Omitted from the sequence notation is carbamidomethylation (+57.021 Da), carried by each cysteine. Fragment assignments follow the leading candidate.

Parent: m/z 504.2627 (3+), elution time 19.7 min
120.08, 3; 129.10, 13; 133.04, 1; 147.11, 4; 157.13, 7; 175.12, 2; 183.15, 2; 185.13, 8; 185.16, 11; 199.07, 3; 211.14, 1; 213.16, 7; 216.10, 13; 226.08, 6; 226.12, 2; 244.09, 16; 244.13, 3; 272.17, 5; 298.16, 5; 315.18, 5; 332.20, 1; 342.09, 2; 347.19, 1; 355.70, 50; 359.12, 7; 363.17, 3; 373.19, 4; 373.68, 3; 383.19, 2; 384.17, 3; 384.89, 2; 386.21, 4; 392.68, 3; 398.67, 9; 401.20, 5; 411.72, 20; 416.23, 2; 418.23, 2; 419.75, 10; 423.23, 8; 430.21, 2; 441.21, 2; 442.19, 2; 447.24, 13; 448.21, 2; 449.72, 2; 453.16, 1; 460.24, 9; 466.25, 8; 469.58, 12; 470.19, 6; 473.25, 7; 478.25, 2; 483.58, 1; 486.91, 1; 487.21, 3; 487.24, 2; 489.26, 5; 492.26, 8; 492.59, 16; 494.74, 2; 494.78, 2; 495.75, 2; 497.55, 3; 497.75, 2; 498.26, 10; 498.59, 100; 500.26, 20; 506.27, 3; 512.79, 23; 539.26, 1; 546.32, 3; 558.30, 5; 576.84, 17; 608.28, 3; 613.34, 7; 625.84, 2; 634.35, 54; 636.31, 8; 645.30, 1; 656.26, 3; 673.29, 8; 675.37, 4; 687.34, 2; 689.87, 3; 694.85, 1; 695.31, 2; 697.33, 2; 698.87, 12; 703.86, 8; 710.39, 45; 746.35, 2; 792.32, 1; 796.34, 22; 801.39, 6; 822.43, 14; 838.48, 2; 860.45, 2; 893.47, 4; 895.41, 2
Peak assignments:
175.12 → y1
272.17 → y2
386.21 → y3
500.26 → y4
613.34 → y5
710.39 → y6
355.70 → y6(2+)
838.48 → y7
419.75 → y7(2+)
512.79 → y8(2+)
576.84 → y9(2+)
384.89 → y9(3+)
634.35 → y10(2+)
423.23 → y10(3+)
698.87 → y11(2+)
466.25 → y11(3+)
244.09 → b2
359.12 → b3
673.29 → b5
801.39 → b6
401.20 → b6(2+)
449.72 → b7(2+)
506.27 → b8(2+)
347.19 → y6-17(2+)
625.84 → y10-17(2+)
689.87 → y11-18(2+)
226.08 → b2-18
342.09 → b3-17
470.19 → b4-17
656.26 → b5-17
392.68 → b6-17(2+)
441.21 → b7-17(2+)
497.75 → b8-17(2+)
216.10 → a2
645.30 → a5
498.26 → parent-18(3+)
498.59 → parent-17(3+)
183.15 → internal PL-28
211.14 → internal PL
244.13 → internal DK
315.18 → internal KW
430.21 → internal DKW
558.30 → internal DKWK
Rank 1: NEDKWKPLNNPR
Est. probability: 99%
Chemical formula: C66H103N21O20
Calculated monoisotopic mass: 1509.7688 Da
Precursor mass error: -1.7 ppm
Explained intensity: 63%
Bond coverage: 11 of 11
Order not fixed by the main ion series: none

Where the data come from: The sample: run type: standard. Fragment ions were generated by HCD. Origin: chemical peptide synthesis.